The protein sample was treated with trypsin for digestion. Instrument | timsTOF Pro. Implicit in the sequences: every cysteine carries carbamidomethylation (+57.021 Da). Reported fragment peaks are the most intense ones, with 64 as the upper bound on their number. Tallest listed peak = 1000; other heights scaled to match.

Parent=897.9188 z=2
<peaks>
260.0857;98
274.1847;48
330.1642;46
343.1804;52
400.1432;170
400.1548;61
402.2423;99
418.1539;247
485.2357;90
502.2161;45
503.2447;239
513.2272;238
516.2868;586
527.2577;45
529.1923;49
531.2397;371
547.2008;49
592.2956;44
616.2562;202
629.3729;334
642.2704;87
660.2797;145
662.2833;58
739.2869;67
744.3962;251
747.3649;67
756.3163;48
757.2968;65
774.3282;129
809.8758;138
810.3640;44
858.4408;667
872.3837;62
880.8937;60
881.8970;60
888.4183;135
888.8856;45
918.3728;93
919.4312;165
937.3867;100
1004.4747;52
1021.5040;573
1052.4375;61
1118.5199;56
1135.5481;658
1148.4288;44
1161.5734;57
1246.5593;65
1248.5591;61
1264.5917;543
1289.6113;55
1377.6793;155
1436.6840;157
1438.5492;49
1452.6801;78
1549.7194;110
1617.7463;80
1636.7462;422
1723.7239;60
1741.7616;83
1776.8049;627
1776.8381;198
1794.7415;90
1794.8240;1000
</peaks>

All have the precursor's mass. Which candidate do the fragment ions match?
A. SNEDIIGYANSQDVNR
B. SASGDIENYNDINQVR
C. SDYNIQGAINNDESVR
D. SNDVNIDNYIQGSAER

Final answer: B, SASGDIENYNDINQVR. The number of matched b and y ions is 0 for A, 17 for B, 1 for C and 1 for D.

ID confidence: 99%
Identified fragments: {"260.0857": "int(SGD)", "274.1847": "y2", "400.1432": "b5-H2O", "402.2423": "y3", "418.1539": "b5", "503.2447": "a6", "513.2272": "b6-H2O", "516.2868": "y4", "531.2397": "b6", "629.3729": "y5", "642.2704": "b7-H2O", "660.2797": "b7", "744.3962": "y6", "756.3163": "b8-H2O", "757.2968": "b8-NH3", "774.3282": "b8", "809.8758": "y14-H2O++", "810.3640": "y14-NH3++", "858.4408": "y7", "937.3867": "b9", "1004.4747": "y8-NH3", "1021.5040": "y8", "1118.5199": "y9-NH3", "1135.5481": "y9", "1148.4288": "b11-H2O", "1246.5593": "y10-H2O", "1264.5917": "y10", "1377.6793": "y11", "1549.7194": "y13", "1636.7462": "y14", "1794.8240": "precursor"}